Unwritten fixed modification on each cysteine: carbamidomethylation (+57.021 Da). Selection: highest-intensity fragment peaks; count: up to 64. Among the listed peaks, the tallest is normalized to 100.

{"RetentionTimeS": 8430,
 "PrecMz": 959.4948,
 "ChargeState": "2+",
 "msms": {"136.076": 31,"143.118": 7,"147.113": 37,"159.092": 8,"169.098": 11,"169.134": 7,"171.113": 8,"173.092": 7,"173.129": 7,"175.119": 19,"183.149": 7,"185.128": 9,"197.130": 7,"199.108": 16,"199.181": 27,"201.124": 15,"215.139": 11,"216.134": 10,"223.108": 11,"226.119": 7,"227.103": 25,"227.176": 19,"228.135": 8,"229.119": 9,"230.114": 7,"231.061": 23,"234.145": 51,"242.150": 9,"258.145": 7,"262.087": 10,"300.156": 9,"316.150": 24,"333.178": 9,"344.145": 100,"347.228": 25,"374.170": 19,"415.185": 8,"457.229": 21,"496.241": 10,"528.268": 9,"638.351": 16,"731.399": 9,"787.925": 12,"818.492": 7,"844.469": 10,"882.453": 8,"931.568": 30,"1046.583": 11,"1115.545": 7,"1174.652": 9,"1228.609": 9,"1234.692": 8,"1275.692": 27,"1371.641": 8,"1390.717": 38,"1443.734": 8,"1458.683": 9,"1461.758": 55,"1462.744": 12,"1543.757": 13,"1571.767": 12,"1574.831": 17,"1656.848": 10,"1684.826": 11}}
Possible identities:
#1 DDILADTQDIRDSILSK (99%)
Molecular formula: C80H136N22O32
Error: +3.1 ppm
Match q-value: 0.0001
Taxon: Caenorhabditis elegans
Precursor neutral mass: 1916.975 Da
Peak assignments:
y1 147.113
internal SI-CO 173.129
internal LA 185.128
internal IL-CO 199.181
internal SI 201.124
y2-H2O 216.134
internal IL 227.176
internal DI 229.119
internal TQ 230.114
b2 231.061
y2 234.145
internal LAD 300.156
a3 316.150
b3 344.145
y3 347.228
b4 457.229
b5 528.268
y11++ 638.351
y14++ 787.925
y15++ 844.469
y8 931.568
y9 1046.583
y10 1174.652
y11 1275.692
b12 1371.641
y12 1390.717
y13-H2O 1443.734
b13 1458.683
y13 1461.758
a14 1543.757
b14 1571.767
y14 1574.831
a15 1656.848
b15 1684.826

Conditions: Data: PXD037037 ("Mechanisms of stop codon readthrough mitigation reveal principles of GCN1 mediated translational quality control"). The study covers Caenorhabditis elegans and Homo sapiens. The protein sample was treated with trypsin for digestion. Run on Q Exactive HF, fragmented with HCD.